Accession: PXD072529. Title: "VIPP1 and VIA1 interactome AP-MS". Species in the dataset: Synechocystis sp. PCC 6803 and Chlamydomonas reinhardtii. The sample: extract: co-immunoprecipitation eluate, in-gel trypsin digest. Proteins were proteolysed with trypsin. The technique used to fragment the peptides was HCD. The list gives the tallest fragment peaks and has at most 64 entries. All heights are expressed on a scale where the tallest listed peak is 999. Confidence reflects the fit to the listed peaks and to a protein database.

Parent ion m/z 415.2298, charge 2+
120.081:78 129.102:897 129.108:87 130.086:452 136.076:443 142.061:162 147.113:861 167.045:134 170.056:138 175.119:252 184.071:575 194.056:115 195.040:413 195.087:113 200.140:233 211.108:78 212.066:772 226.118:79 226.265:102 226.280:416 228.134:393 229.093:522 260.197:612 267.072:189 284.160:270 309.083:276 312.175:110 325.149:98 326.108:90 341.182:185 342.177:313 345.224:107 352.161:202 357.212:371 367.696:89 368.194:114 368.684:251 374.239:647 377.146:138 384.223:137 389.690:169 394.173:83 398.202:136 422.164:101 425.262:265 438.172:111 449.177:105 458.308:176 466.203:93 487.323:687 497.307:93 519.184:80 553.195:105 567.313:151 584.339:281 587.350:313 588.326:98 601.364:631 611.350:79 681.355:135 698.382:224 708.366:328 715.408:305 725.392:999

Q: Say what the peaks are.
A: y1+ = 147.113; y2+ = 260.197; y3+ = 374.239; y4+ = 487.323; y5+ = 601.364; y6+ = 715.408; b2+ = 229.093; y1-H2O+ = 129.102; y1-NH3+ = 130.086; y3-NH3+ = 357.212; y5-NH3+ = 584.339; y6-NH3+ = 698.382; b2-NH3+ = 212.066; b3-NH3+ = 326.108; internal NNL = 342.177

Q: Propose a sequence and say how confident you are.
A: {"NNNLNLK": "secure, 99%"}

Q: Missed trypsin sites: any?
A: None were missed.